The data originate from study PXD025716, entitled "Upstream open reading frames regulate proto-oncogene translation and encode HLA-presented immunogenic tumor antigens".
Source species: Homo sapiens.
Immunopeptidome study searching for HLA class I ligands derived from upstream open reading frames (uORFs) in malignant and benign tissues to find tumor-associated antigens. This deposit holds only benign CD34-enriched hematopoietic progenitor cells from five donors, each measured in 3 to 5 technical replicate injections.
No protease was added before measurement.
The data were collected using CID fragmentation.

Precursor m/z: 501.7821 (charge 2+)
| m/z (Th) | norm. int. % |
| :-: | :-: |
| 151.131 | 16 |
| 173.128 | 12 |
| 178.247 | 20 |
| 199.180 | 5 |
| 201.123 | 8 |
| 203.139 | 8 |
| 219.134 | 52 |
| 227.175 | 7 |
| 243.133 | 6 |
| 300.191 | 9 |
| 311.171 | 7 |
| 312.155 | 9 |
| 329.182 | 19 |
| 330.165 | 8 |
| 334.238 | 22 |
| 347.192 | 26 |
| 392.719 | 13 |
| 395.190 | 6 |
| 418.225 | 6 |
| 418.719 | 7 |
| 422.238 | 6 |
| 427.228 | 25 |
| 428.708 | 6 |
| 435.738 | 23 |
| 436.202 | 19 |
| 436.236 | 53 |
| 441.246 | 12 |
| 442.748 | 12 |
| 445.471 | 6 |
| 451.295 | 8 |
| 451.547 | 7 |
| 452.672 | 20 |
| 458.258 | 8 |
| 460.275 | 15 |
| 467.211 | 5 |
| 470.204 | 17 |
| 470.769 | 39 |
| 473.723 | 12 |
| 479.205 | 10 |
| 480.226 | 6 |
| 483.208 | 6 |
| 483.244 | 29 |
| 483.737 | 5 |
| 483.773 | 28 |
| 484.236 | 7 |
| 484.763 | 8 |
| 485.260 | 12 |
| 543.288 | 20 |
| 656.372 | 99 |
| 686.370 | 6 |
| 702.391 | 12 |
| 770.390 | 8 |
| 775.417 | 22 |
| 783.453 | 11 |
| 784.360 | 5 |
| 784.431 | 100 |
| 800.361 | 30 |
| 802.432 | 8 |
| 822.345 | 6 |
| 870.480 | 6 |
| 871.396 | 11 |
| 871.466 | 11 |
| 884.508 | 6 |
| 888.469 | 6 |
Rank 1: ARDSLIQSL
Assignment confidence: 0.99
PTMs: none | Chemical formula: C42H75N13O15 | Mass error: -0.9 ppm | Intensity explained: 47% | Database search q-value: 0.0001 | Source protein: DNA repair protein RAD50 (RAD50, Q92878)
Fragment annotation: 199.180 int(LI-28) | 201.123 y2-18 | 219.134 y2 | 227.175 int(LI) | 329.182 y3-18 | 330.165 y3-17 | 347.192 y3 | 392.719 b7^2 | 427.228 b8-18^2 | 436.236 b8^2 | 460.275 y4 | 543.288 b5 | 656.372 b6 | 775.417 y7 | 784.431 b7 | 871.466 b8